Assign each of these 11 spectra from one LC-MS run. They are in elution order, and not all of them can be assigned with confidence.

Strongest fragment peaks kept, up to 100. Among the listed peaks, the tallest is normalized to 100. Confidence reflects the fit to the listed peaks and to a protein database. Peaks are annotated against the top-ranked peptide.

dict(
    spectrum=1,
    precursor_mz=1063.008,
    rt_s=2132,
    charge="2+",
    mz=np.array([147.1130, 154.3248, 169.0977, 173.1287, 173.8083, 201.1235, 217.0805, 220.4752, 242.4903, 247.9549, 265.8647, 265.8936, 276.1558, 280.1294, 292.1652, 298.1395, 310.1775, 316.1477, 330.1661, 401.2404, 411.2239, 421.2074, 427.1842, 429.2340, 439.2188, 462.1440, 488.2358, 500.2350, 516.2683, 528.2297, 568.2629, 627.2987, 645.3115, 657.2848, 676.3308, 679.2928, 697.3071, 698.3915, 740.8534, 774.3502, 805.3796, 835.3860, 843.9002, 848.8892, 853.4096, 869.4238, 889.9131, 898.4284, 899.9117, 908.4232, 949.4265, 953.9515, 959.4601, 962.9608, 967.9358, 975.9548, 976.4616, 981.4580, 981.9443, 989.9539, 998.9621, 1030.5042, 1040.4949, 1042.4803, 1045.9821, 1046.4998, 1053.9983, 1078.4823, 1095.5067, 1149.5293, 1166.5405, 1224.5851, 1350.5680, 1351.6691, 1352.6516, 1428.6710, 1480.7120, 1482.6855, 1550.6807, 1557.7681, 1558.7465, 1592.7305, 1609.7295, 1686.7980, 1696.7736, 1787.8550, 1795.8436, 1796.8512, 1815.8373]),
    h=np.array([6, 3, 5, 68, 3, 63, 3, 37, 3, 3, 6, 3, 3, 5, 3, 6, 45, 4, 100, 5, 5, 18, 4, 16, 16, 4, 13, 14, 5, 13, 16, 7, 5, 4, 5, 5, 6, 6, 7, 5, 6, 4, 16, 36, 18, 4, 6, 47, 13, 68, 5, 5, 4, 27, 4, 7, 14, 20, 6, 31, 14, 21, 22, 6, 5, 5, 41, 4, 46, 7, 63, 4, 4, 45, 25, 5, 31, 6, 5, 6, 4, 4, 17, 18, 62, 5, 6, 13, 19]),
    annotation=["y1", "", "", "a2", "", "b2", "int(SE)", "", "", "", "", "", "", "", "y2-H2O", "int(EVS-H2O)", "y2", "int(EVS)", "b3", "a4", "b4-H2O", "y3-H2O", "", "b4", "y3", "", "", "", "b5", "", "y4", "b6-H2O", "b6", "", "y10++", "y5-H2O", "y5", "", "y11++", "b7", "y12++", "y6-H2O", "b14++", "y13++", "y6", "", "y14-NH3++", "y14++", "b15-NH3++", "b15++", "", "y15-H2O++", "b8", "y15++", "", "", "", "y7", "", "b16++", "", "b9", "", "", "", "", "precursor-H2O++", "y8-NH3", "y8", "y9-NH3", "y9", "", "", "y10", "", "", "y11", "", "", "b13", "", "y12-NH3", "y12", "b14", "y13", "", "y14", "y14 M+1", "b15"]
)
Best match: SLEVSEEK[+57.0215]ANQREEEYK - 0.90
Molecular formula: C88H141N25O36 | Monoisotopic mass: 2123.9971 Da | Order taken from the database: S1-L2

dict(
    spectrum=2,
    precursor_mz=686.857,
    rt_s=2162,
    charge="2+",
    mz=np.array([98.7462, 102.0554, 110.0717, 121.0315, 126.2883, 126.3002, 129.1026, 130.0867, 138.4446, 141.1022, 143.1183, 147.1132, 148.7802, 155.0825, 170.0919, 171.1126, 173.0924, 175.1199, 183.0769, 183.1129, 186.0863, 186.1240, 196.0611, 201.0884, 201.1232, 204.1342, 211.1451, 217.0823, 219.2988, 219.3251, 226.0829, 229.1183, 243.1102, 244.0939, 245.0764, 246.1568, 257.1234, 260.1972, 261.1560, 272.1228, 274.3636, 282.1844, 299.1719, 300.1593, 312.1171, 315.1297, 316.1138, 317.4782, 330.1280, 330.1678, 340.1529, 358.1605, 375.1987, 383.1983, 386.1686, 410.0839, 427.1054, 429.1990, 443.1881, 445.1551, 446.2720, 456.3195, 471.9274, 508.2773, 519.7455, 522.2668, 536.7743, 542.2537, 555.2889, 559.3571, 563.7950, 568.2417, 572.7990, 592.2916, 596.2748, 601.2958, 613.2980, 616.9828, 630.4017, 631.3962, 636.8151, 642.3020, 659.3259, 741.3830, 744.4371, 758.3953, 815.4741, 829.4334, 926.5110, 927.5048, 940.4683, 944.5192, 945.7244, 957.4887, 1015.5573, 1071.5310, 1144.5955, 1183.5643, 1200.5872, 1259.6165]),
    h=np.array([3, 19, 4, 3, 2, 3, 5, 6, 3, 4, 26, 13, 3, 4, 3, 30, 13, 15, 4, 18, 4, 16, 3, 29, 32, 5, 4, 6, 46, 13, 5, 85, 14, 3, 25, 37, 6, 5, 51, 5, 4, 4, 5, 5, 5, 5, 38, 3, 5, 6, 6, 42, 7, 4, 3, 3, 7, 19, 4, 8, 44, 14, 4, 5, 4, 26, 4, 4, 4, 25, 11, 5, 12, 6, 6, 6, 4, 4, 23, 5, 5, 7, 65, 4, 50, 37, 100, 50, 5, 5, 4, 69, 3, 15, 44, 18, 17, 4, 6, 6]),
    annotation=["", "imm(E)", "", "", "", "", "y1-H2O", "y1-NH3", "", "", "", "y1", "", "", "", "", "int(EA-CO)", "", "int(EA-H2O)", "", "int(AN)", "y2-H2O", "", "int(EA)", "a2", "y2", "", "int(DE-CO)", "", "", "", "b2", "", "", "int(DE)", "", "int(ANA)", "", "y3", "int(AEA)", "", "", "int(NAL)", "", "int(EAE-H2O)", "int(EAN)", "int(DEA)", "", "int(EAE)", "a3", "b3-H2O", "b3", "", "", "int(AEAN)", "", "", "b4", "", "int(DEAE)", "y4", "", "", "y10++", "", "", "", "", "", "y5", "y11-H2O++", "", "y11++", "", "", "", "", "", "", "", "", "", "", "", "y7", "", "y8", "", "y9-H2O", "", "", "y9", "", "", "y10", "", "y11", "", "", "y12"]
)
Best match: LDEAEANALK[+57.0215]GGK - 0.90
Molecular formula: C57H97N17O22 | Monoisotopic mass: 1371.6994 Da | Order taken from the database: N7-A8

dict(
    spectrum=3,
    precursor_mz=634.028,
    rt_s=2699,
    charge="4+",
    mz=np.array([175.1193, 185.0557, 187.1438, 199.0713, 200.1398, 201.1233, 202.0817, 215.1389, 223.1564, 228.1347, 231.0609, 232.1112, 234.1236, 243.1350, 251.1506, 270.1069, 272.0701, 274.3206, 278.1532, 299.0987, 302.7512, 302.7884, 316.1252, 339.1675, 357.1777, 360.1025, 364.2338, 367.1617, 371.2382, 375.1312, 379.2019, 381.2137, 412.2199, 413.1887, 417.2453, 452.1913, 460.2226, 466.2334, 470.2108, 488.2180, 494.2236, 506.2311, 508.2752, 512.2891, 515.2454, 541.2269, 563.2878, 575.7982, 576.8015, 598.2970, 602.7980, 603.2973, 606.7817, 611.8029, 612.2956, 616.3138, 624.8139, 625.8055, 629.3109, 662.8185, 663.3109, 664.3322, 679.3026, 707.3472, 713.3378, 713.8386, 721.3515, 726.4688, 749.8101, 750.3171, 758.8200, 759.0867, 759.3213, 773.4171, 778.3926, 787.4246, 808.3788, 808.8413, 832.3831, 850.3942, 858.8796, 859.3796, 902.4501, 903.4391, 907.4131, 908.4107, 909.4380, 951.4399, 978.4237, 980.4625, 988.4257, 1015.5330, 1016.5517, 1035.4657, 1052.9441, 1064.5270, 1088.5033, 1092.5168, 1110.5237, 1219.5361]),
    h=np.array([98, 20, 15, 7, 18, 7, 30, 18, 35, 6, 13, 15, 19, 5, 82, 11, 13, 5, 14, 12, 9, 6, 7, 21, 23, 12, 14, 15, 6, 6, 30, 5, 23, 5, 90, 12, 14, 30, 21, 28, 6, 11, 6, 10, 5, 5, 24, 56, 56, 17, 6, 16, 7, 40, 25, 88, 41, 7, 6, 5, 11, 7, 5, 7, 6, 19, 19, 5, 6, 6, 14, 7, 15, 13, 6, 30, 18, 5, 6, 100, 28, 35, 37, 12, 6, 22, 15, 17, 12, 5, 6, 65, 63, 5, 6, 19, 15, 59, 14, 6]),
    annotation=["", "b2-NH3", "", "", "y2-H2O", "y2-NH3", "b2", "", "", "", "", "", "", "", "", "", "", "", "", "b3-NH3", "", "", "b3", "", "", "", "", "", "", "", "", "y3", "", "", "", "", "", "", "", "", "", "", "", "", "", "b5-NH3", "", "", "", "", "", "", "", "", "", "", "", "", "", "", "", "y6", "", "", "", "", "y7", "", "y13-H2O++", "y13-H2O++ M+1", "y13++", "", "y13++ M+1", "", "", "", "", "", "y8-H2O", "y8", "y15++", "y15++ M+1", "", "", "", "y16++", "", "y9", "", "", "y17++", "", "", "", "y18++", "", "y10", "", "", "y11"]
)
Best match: SNNLEC[+57.0215]VTVC[+57.0215]HMHTEGPGEYAK - 0.99
Molecular formula: C104H161N31O37S3 | Monoisotopic mass: 2532.0832 Da | Source protein: GM14349p (anon-WO0153538.36, Q9VAC1) | Species: Drosophila melanogaster | Order taken from the database: S1-N2, T8-V9, C10-H11, P17-E19, Y20-K22

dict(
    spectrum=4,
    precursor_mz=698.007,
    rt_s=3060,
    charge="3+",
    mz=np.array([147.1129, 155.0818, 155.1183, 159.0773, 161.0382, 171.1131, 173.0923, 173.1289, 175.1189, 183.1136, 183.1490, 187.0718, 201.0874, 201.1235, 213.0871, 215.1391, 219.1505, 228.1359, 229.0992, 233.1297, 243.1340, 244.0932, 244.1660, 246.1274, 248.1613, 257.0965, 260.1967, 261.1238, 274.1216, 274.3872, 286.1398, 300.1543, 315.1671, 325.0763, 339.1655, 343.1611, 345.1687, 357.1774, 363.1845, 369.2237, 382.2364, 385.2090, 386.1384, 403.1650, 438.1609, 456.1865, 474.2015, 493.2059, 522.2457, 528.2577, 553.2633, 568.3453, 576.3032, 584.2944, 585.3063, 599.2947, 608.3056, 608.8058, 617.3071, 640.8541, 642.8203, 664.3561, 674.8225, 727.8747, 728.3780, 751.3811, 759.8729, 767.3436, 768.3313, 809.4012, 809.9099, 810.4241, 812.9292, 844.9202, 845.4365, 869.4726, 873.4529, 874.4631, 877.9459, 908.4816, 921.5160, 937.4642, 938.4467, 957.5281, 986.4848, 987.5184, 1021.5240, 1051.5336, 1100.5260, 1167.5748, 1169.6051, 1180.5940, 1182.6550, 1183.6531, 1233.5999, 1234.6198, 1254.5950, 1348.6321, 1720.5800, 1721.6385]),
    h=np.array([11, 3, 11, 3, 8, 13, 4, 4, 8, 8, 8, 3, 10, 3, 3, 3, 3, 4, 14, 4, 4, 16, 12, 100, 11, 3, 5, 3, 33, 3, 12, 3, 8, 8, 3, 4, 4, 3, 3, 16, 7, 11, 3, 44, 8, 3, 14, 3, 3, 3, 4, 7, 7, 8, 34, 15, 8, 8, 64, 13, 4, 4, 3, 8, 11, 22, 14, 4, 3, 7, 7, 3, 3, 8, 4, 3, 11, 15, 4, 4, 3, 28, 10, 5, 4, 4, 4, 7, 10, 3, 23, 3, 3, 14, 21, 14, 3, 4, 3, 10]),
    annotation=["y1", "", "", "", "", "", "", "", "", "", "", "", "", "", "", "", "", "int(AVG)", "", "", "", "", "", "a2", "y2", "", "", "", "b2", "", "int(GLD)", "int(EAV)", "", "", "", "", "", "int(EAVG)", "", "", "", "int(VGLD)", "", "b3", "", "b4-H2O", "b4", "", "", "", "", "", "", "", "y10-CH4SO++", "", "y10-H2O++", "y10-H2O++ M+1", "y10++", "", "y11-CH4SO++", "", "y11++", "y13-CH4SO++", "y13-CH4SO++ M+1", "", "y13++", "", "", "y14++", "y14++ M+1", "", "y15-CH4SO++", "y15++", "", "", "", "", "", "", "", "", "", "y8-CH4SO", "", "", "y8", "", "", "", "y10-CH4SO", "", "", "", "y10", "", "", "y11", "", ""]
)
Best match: C[+57.0215]LEAVGLDPDM[+15.9949]YRIGHTK with an M+1 precursor - 0.99
Molecular formula: C89H143N25O29S2 | Monoisotopic mass: 2089.9925 Da | Source protein: Isoform 11e of Myosin heavy chain, muscle (Mhc, P05661-13) | Species: Drosophila melanogaster | Order taken from the database: C1-L2, G6-L7, P9-D10, M11-H16

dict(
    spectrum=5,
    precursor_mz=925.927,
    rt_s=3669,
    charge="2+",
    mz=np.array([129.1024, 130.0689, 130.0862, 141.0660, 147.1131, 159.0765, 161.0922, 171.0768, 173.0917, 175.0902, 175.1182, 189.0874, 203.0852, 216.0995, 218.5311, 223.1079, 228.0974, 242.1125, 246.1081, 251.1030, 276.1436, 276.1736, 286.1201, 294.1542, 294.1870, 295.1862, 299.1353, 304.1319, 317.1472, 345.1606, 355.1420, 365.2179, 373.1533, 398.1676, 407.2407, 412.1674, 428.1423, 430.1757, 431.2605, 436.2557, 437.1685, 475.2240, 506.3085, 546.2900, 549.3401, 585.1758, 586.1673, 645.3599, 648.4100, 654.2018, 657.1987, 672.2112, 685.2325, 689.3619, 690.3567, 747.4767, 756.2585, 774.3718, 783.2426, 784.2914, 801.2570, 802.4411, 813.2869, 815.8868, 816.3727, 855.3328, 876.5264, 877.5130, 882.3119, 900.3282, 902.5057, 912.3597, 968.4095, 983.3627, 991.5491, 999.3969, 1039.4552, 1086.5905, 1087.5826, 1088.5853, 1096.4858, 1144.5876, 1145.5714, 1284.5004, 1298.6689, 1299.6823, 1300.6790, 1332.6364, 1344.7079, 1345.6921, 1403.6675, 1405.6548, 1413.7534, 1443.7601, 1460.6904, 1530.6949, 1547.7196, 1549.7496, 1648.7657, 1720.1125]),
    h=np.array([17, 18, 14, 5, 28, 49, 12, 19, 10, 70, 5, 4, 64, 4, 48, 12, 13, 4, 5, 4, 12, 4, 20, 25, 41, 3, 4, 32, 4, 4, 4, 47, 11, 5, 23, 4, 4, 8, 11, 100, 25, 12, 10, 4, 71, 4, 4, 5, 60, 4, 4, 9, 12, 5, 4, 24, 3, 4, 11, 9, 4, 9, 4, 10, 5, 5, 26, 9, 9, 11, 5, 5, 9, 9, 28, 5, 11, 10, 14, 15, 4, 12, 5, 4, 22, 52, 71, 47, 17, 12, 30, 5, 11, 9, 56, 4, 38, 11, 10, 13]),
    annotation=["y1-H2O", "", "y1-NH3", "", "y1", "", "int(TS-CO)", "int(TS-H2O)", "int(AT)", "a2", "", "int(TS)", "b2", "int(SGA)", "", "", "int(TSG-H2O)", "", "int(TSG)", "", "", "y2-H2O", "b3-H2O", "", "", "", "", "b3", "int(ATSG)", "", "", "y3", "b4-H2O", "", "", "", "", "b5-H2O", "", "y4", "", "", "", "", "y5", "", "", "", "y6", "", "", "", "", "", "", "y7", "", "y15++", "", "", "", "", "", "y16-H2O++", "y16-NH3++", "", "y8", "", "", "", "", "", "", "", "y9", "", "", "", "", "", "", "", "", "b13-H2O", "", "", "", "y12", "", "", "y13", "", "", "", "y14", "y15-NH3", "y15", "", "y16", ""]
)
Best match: MATSGAN[-17.0265]DEDEVVIAAFK - 0.70

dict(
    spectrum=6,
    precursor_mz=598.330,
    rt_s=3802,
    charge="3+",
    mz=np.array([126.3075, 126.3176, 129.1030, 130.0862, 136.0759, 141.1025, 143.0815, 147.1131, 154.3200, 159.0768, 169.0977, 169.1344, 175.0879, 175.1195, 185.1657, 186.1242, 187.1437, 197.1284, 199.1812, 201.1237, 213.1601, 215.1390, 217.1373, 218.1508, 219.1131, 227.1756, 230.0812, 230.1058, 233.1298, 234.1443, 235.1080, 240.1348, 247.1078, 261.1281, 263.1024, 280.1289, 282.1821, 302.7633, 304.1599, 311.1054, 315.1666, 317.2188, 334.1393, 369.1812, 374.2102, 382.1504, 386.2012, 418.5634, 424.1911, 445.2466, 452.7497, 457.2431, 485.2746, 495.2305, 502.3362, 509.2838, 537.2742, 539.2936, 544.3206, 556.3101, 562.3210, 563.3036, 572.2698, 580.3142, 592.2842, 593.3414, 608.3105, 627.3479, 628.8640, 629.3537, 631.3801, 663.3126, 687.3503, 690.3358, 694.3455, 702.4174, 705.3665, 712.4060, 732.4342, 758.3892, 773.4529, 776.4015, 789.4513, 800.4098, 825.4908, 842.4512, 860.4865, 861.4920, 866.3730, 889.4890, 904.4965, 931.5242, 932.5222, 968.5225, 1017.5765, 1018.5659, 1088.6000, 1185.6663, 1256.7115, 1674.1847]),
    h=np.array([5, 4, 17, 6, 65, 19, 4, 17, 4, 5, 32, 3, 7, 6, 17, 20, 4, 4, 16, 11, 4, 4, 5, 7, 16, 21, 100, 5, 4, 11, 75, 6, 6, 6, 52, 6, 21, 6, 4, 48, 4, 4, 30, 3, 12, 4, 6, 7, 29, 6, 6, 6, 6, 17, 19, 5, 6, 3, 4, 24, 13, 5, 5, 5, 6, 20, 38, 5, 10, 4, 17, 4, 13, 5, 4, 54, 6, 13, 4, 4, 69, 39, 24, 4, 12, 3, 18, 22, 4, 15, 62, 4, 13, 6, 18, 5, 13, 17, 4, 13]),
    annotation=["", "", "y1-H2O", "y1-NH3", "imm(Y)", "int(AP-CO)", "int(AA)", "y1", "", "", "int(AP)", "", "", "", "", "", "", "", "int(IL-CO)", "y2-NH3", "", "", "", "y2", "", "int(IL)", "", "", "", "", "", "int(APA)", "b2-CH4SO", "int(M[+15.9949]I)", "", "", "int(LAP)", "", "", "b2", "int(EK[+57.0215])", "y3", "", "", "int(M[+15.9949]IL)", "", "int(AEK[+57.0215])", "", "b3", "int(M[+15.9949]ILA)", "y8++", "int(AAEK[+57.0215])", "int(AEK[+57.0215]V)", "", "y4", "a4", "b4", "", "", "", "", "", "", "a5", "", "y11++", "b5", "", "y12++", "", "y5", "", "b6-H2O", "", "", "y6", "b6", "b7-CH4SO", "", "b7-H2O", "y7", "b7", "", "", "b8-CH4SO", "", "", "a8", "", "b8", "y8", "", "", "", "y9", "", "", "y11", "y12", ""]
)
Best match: YM[+15.9949]ILAPAIMAAEK[+57.0215]VAK - 0.90
Molecular formula: C81H137N19O22S2 | Monoisotopic mass: 1791.9627 Da | Source protein: Isoform 11e of Myosin heavy chain, muscle (Mhc, P05661-13) | Species: Drosophila melanogaster | Order taken from the database: Y1-M2

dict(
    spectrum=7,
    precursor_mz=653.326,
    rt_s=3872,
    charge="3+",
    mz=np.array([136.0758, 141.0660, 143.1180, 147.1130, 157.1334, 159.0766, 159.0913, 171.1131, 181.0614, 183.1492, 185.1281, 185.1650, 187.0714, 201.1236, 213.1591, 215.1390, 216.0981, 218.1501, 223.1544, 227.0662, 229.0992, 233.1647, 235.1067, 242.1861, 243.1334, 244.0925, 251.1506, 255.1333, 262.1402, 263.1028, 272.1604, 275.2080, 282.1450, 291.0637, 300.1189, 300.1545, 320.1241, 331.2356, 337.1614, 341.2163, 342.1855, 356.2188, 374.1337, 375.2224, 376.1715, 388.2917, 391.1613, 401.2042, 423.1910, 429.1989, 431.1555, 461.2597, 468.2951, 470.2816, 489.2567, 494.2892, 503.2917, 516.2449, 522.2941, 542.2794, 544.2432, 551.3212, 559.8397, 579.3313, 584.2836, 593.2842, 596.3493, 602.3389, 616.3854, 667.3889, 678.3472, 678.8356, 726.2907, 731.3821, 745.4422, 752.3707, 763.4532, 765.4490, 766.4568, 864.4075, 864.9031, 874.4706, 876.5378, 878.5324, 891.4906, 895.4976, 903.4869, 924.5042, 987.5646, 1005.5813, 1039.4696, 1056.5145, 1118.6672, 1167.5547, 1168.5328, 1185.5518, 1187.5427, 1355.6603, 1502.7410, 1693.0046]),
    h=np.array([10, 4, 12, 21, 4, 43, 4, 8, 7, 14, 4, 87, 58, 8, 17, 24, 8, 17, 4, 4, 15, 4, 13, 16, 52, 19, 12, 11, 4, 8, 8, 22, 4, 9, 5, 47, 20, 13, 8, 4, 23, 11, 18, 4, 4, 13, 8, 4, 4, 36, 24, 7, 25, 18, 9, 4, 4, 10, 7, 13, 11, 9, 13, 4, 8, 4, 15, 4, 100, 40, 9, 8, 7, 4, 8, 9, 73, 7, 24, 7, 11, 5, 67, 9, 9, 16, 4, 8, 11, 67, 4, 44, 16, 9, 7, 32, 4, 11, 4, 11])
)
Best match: no peptide assigned

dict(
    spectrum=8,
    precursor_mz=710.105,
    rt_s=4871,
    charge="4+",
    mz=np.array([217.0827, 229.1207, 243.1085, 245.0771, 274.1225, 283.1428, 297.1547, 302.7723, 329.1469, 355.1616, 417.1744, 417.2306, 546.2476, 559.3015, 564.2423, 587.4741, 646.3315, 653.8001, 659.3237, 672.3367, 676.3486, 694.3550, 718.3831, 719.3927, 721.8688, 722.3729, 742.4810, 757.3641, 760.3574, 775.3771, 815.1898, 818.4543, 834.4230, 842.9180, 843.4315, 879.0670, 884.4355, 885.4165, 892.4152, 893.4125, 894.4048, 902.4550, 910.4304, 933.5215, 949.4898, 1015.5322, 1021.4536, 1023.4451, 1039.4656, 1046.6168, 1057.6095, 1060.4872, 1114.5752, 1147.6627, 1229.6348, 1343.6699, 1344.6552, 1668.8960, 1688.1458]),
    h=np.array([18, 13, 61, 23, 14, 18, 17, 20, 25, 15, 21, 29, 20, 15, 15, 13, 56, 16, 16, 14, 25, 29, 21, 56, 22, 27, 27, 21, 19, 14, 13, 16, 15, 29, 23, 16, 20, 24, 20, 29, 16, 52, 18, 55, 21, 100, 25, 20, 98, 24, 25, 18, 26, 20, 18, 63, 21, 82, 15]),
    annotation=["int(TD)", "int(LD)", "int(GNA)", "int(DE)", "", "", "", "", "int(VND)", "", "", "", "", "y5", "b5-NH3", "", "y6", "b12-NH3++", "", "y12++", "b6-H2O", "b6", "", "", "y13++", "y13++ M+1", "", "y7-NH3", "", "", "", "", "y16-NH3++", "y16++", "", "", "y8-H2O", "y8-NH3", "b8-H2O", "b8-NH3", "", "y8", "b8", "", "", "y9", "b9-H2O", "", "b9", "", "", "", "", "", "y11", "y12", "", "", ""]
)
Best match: QHLDSLTDEIGNAVNDVLQQSGAFHK with an M+1 precursor - 0.90
Molecular formula: C121H190N36O43 | Monoisotopic mass: 2835.3787 Da | Order taken from the database: Q1-L6, T7-D8, G11-A13, D16-V17, G22-K26

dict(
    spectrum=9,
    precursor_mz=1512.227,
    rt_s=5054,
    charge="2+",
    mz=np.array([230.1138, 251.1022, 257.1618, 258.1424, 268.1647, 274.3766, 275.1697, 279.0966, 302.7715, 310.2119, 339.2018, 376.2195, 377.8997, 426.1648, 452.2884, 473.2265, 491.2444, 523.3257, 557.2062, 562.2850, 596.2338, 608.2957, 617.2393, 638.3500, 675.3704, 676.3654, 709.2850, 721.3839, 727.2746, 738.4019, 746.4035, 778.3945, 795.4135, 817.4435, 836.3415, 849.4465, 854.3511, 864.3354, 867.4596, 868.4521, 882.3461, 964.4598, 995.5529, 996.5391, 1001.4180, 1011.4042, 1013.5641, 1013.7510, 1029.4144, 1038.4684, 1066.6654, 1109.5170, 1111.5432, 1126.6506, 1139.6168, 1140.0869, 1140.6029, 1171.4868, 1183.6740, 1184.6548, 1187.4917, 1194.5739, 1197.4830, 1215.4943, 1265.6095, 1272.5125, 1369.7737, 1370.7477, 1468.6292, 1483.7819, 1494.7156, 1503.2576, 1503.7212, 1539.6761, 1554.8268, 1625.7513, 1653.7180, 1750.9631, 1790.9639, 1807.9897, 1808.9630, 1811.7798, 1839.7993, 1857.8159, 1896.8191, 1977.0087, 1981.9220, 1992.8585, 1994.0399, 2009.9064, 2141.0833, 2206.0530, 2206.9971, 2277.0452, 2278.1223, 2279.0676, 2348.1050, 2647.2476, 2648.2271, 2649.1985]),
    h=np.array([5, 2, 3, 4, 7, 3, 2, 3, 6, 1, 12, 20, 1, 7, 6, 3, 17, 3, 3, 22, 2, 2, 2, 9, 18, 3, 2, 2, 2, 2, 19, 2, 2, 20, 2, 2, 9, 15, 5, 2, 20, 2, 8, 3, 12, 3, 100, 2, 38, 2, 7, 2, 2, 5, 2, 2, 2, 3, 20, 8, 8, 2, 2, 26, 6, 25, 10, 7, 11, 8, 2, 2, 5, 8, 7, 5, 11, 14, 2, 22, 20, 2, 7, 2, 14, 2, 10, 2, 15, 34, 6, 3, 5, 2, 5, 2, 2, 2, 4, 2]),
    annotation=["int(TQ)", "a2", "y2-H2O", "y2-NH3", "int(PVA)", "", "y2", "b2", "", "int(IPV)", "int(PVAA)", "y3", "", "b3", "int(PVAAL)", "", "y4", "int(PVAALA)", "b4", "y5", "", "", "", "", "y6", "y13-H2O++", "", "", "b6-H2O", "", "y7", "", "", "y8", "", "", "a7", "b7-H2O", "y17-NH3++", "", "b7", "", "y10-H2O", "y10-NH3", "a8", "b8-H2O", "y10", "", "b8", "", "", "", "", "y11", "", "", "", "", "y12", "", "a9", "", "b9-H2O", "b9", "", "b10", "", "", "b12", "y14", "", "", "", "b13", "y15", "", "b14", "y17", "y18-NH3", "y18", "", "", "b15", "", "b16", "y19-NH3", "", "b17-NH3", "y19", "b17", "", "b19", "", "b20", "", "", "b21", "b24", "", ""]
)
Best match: DYFMSTHFWGPVANWGIPVAALADTQK with an M+1 precursor - 0.99
Molecular formula: C142H200N34O38S | Monoisotopic mass: 3021.4483 Da | Source protein: Mitochondrial pyruvate carrier 1 (Mpc1, Q7KSC4) | Species: Drosophila melanogaster | Order taken from the database: D1-Y2, S5-H7, P11-V12, P18-V19, Q26-K27

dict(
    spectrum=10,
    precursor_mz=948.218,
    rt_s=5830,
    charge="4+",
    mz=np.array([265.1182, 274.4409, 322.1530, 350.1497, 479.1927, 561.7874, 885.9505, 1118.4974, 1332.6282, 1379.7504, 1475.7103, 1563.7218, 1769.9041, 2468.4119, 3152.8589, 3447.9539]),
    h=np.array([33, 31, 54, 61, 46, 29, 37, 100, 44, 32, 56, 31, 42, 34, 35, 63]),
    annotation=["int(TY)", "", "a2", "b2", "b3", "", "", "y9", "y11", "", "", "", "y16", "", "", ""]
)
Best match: YWEYVYEDSMDLIAKLPVVAATIYC[+57.0215]NTYRGGK with an M+1 precursor - 0.60

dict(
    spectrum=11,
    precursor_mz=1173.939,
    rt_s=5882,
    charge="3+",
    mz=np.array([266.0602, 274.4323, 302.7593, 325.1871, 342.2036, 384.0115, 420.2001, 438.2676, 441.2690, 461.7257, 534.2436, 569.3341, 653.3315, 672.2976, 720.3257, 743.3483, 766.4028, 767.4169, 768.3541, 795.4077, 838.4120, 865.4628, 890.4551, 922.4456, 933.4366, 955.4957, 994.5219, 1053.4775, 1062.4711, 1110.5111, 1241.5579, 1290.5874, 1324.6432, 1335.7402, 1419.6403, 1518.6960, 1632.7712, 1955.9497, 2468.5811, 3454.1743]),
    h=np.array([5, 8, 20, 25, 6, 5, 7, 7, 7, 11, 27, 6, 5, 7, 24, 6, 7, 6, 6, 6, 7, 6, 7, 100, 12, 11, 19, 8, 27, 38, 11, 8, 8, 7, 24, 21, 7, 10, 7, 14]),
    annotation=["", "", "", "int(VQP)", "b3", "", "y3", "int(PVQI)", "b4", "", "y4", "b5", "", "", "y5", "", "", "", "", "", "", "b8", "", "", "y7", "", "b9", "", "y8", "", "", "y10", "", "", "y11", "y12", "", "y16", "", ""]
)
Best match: IIDVQPAQEINIVEPVQIVEEVENVWNMNR with an M+2 precursor - 0.75; or IIDVQPAQEIN[+0.9840]IVEPVQIVEEVENVWNMNR with an M+1 precursor - 0.10
Deamidation and a 13C precursor both add about 1 Da.
Source protein: Muscle-specific protein 300 kDa, isoform G (Msp300, M9MRJ4) | Species: Drosophila melanogaster

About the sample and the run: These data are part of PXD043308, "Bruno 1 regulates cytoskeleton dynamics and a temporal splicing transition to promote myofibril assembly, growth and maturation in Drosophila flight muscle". Species: Drosophila melanogaster. Sample conditions: material: flight muscle. The digestion used trypsin. These are HCD spectra acquired on Q Exactive HF.